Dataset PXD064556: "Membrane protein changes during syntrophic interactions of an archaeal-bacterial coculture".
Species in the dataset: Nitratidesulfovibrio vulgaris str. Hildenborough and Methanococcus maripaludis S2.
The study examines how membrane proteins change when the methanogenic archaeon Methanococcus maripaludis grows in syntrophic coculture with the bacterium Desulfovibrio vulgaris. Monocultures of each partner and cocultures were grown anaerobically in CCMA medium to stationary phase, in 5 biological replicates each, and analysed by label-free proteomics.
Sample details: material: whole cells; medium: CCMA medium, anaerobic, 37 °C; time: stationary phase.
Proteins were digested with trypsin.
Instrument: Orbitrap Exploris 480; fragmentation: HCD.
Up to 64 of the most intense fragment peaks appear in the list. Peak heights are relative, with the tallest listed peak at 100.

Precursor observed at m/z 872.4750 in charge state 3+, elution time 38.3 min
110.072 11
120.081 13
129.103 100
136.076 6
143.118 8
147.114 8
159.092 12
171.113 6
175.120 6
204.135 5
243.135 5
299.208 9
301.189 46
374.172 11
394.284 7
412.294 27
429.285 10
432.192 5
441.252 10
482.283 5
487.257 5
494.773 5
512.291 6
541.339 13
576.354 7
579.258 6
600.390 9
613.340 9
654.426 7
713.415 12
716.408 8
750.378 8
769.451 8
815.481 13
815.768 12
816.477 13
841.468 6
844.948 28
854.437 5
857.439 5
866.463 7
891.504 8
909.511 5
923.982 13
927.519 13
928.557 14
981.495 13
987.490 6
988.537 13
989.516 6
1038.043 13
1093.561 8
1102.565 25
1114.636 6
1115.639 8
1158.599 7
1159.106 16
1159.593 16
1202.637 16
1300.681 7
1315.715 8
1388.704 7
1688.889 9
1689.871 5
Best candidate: GLKIELDGTPFEIVDFQHFKPGK
Estimated probability: 99%
Lower-ranked matches: nothing close
PTMs: none; Error: +9.0 ppm; Matched intensity: 72%; Protein match: Elongation factor P (efp, Q72BH0); Precursor neutral mass: 2614.403 Da
Ion assignments:
110.072 11 imm. H
120.081 13 imm. F
129.103 100 y1-18
136.076 6 n/a
143.118 8 a2
147.114 8 y1
159.092 12 n/a
171.113 6 b2
175.120 6 n/a
204.135 5 y2
243.135 5 internal-IE
299.208 9 b3
301.189 46 y3
374.172 11 internal-PFE
394.284 7 b4-18
412.294 27 b4
429.285 10 y4
432.192 5 n/a
441.252 10 n/a
482.283 5 n/a
487.257 5 internal-PFEI
494.773 5 y8^2+
512.291 6 n/a
541.339 13 b5
576.354 7 y5
579.258 6 n/a
600.390 9 n/a
613.340 9 n/a
654.426 7 b6
713.415 12 y6
716.408 8 n/a
750.378 8 n/a
769.451 8 b7
815.481 13 n/a
815.768 12 y21^3+
816.477 13 n/a
841.468 6 y7
844.948 28 y14^2+
854.437 5 n/a
857.439 5 n/a
866.463 7 prec-18^3+
891.504 8 n/a
909.511 5 b9-18
923.982 13 y16^2+
927.519 13 b9
928.557 14 n/a
981.495 13 y17^2+
987.490 6 n/a
988.537 13 y8
989.516 6 n/a
1038.043 13 y18^2+
1093.561 8 y19-18^2+
1102.565 25 y19^2+
1114.636 6 n/a
1115.639 8 n/a
1158.599 7 n/a
1159.106 16 y20^2+
1159.593 16 n/a
1202.637 16 y10
1300.681 7 b12
1315.715 8 y11
1388.704 7 n/a
1688.889 9 y14
1689.871 5 n/a